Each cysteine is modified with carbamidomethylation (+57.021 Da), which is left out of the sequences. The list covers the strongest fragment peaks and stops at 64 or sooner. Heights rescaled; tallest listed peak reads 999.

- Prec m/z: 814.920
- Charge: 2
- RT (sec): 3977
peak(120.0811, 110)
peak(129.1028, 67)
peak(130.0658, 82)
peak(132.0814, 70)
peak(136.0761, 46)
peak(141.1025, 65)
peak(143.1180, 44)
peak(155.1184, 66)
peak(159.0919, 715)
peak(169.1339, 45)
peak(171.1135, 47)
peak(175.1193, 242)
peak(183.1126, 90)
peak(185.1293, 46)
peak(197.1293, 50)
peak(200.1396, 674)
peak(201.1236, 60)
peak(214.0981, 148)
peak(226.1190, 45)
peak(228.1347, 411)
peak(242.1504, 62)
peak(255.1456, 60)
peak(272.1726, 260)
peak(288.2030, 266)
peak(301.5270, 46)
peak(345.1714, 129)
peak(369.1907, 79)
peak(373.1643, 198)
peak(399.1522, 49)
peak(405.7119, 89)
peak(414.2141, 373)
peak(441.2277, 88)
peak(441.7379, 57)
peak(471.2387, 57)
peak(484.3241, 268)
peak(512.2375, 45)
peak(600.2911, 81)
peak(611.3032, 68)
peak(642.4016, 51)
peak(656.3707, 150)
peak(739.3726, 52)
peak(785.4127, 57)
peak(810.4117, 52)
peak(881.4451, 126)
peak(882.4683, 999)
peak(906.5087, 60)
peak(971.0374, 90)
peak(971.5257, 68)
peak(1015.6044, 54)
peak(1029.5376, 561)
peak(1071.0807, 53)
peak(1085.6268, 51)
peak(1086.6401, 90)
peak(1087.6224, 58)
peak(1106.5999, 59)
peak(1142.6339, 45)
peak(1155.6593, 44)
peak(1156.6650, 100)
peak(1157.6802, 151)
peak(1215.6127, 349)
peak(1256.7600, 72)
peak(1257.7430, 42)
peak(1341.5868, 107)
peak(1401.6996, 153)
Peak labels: 120.0811 is imm F | 159.0919 is imm W | 169.1339 is internal-VP-CO | 175.1193 is y1 | 197.1293 is internal-VP | 200.1396 is a2 | 228.1347 is b2 | 255.1456 is y2-NH3 | 272.1726 is y2 | 345.1714 is internal-WW-CO | 373.1643 is internal-WW | 399.1522 is internal-PEGD | 414.2141 is b3 | 441.7379 is y8^2 | 484.3241 is y4 | 512.2375 is internal-PEGDL | 600.2911 is b4 | 611.3032 is internal-PEGDLV | 656.3707 is y6 | 785.4127 is y7 | 882.4683 is y8 | 1029.5376 is y9 | 1215.6127 is y10 | 1401.6996 is y11
ID: NIWWFPEGDLVPR
Assignment confidence: near certain
Modifications: none
Matched intensity: 67%
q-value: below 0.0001
Precursor neutral mass: 1627.825 Da
Stretches of unproven order: N1-I2, G8-D9, L10-V11

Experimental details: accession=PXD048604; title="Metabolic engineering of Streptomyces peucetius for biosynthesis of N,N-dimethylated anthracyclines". Species of origin: Streptomyces peucetius subsp. caesius. The digestion used trypsin. How were the spectra acquired? On Q Exactive HF, using HCD.